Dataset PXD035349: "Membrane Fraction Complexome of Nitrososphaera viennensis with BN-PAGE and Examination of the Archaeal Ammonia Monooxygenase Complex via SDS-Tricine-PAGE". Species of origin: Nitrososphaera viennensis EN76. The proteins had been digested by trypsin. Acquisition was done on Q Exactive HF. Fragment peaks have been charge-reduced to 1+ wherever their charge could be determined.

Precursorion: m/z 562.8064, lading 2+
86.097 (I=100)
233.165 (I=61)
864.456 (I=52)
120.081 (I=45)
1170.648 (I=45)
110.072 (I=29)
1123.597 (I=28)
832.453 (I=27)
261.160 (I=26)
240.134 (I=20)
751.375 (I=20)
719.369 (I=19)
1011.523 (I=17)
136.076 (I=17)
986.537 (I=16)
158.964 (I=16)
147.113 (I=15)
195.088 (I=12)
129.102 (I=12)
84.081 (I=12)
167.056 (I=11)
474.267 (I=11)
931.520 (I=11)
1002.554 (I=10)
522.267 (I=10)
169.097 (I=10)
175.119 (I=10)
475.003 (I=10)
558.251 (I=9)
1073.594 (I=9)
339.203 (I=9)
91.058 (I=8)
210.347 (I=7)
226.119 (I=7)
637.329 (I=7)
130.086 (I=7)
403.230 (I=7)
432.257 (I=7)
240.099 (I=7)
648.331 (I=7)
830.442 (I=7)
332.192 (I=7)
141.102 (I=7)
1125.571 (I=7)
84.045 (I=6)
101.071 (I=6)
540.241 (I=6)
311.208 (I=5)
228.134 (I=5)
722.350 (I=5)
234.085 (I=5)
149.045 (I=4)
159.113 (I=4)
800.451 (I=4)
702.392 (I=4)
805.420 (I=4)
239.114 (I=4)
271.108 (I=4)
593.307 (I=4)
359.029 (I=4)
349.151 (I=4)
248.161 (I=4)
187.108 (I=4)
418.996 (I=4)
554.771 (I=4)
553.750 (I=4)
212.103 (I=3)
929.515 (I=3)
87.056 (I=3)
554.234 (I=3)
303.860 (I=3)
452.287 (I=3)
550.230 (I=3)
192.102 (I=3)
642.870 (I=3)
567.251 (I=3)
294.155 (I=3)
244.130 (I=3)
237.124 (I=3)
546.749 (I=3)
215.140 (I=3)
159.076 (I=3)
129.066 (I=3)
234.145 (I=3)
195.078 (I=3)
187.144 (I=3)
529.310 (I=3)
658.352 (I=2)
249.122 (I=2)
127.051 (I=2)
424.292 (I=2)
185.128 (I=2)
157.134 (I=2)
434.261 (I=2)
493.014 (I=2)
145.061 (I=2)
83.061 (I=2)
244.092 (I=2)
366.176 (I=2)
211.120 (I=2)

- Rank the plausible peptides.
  {"IFLNYAAGQK": "firm"}

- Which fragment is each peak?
  147.113 [y(1)], 332.192 [y(3)], 403.230 [y(4)], 474.267 [y(5)], 637.329 [y(6)], 751.375 [y(7)], 864.456 [y(8)], 1011.523 [y(9)], 261.160 [b(2)], 129.102 [y(1)-H2O], 130.086 [y(1)-NH3], 233.165 [a(2)], 129.066 [internal-AG], 228.134 [internal-LN], 349.151 [internal-NYA], 84.045 [immonium Q-NH3], 84.081 [immonium K-NH3], 86.097 [immonium L/I], 87.056 [immonium N], 101.071 [immonium Q], 120.081 [immonium F], 136.076 [immonium Y]

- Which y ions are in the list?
  y1, y3, y4, y5, y6, y7, y8 and y9.

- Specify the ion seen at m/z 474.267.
  The ion y(5) accounts for m/z 474.267: the last 5 residues (AAGQK), charge 1+.

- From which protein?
  Uncharacterized protein (NVIE_028010, A0A060HVJ5), residues 121 to 130.

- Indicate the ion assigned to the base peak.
  m/z 86.097 corresponds to immonium L/I, i.e. the immonium ion of leucine or isoleucine.